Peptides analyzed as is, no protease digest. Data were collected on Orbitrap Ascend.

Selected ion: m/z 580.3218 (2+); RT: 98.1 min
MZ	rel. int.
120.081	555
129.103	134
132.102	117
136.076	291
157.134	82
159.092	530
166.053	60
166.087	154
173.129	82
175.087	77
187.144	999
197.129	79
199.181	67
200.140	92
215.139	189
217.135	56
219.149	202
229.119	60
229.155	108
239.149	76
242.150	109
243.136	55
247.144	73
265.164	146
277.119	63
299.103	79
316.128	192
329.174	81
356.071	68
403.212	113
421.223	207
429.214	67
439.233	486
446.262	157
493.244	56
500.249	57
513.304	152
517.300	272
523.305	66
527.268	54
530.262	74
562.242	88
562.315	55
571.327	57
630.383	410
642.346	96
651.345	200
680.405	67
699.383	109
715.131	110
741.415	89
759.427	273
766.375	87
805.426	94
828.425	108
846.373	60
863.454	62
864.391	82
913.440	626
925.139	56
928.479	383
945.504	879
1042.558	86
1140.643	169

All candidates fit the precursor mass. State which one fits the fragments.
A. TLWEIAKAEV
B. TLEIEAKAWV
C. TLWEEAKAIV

Candidate A, TLWEIAKAEV.

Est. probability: 0.95
Interpreted peaks: 159.092 (W immonium); 187.144 (a2); 197.129 (b2-H2O); 200.140 (int(AK)); 215.139 (b2); 229.119 (y2-H2O); 243.136 (int(EI)); 316.128 (int(WE)); 429.214 (int(LWE)); 446.262 (y4); 500.249 (int(WEIA)); 517.300 (y5); 530.262 (b4); 630.383 (y6); 741.415 (y7-H2O); 759.427 (y7); 928.479 (y8-NH3); 945.504 (y8); 1042.558 (b9)